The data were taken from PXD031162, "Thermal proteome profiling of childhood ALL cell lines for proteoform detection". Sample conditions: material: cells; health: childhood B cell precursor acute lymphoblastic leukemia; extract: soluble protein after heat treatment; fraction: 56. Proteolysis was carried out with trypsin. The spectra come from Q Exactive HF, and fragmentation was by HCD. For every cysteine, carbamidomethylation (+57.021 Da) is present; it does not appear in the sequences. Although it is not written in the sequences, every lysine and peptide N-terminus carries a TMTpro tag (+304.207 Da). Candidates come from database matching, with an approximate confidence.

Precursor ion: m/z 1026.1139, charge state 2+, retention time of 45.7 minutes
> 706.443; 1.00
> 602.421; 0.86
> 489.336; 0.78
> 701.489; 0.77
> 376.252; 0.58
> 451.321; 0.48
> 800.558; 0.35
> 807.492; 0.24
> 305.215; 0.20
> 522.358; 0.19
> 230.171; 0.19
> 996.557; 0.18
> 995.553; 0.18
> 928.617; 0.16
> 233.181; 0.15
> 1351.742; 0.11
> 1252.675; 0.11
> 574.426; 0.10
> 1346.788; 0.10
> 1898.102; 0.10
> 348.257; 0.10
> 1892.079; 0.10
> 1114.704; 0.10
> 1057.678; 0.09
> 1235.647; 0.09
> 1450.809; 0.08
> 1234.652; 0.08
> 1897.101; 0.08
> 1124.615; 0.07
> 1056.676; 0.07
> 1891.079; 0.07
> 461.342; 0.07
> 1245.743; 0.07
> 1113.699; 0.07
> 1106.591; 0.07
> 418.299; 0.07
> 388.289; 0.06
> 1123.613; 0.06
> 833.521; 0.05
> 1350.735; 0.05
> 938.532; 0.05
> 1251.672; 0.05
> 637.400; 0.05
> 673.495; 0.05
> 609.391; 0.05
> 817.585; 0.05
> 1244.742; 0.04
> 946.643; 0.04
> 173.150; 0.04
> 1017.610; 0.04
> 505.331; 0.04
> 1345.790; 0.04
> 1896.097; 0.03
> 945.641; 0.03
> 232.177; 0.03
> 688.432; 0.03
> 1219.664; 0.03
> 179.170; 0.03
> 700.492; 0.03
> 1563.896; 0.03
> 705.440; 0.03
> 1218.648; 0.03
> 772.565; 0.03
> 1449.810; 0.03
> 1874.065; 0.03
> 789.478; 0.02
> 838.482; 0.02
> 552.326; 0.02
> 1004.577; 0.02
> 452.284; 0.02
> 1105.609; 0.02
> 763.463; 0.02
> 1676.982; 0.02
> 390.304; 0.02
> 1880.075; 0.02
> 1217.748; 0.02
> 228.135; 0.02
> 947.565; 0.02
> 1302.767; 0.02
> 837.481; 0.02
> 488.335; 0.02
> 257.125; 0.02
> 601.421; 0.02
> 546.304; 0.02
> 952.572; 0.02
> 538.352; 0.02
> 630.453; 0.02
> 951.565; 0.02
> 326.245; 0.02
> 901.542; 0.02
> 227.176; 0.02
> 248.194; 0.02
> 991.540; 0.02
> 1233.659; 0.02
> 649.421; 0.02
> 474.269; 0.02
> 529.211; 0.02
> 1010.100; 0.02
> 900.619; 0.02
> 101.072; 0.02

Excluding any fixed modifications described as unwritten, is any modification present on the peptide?
No.

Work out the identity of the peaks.
451.32  y1 +K
522.36  y2 +A
609.39  y3 +S
706.44  y4 +P
807.49  y5 +T
938.53  y6 +M
995.55  y7 +G
1123.61  y8 +Q
1251.67  y9 +Q
1350.74  y10 +V
1449.81  y11 +V
376.25  b1 +A
489.34  b2 +L
602.42  b3 +I
701.49  b4 +V
800.56  b5 +V
928.62  b6 +Q
1056.68  b7 +Q
1113.70  b8 +G
1244.74  b9 +M
1345.79  b10 +T
505.33  y2-NH3
688.43  y4-H2O
789.48  y5-H2O
1105.61  y8-H2O
1106.59  y8-NH3
1233.66  y9-H2O
1234.65  y9-NH3
348.26  a1
461.34  a2
574.43  a3
673.50  a4
772.57  a5
900.62  a6
1017.61  precursor-NH3 2+
227.18  LI internal
228.14  VQ internal
257.13  QQ internal
326.25  LIV internal
101.07  imm. Q
305.22  whole tag
996.56  y7 isotope
1057.68  b7 isotope
1124.62  y8 isotope
1235.65  y9-NH3 isotope

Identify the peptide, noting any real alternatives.
ALIVVQQGMTPSAK
Chance of being right: 0.99

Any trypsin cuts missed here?
Missed sites: 0.

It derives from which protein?
DNA-directed RNA polymerases I, II, and III subunit RPABC1 (POLR2E, P19388), residues 102 to 115.